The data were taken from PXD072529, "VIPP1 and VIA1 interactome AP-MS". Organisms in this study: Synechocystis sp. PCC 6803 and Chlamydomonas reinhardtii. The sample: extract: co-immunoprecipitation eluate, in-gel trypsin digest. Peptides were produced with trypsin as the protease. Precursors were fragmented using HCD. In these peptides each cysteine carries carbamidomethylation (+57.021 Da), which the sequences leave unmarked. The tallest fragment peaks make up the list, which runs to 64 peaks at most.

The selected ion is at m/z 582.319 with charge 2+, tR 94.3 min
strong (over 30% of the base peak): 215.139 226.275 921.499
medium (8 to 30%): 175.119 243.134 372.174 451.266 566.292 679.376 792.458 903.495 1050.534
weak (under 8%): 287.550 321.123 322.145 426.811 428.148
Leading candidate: LEEIVEYLR
Confidence: 99%
Not ruled out: none found
Modifications: none | Calculated monoisotopic mass: 1162.6234 Da | Explained intensity: 60% | Taxon: Chlamydomonas reinhardtii | Residues whose order the peaks leave open: V5-E6, Y7-L8
Assigned peaks:
- y1, 175.119
- y3, 451.266
- y5, 679.376
- y6, 792.458
- y7, 921.499
- y8, 1050.534
- b2, 243.134
- b3, 372.174
- y7-H2O, 903.495
- a2, 215.139